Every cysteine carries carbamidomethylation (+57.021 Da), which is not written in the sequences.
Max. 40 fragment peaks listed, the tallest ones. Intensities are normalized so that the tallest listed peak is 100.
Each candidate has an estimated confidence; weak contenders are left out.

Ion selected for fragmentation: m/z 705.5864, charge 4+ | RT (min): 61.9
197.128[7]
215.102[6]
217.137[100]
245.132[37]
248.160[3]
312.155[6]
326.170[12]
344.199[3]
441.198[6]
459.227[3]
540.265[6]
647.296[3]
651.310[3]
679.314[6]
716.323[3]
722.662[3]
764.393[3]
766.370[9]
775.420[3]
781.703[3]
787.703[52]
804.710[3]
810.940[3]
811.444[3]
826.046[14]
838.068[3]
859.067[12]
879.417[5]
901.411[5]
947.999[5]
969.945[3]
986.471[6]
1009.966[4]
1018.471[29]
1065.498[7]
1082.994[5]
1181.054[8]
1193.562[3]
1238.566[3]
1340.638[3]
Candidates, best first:
#1 MIVDPVEPHGEM[Oxidation]KFQWDLNAW[Dioxidation]TK, probability 85%
Elemental formula: C127H187N31O38S2
Precursor mass error: +2.5 ppm
Matched intensity: 88%
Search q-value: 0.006
Organism: Homo sapiens
Measured neutral mass: 2818.316 Da
Order not fixed by the main ion series: M1-I2, P5-V6, G10-K13, N19-W21, T22-K23
Fragment assignments: 197.128 [int. PV], 215.102 [int. VD], 217.137 [a2], 245.132 [b2], 248.160 [y2], 312.155 [int. VDP], 326.170 [int. PVE], 344.199 [b3], 441.198 [int. DPVE], 459.227 [b4], 651.310 [y5], 679.314 [y16^3], 764.393 [y6], 787.703 [y19^3], 826.046 [y20^3], 859.067 [y21^3], 879.417 [y7], 901.411 [y14^2], 969.945 [y15^2], 986.471 [y16-64^2], 1009.966 [y16-17^2], 1018.471 [y16^2], 1065.498 [y8], 1082.994 [y17^2], 1181.054 [y19^2], 1193.562 [y9], 1238.566 [y20^2], 1340.638 [y10]

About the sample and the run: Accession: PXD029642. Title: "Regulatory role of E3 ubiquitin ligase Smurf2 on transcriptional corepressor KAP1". Sample from Homo sapiens. Sample details: strain: HEK293T; material: cells; genotype: FLAG-KAP1 overexpression. Proteins were proteolysed with trypsin. Acquisition: HCD on Q Exactive.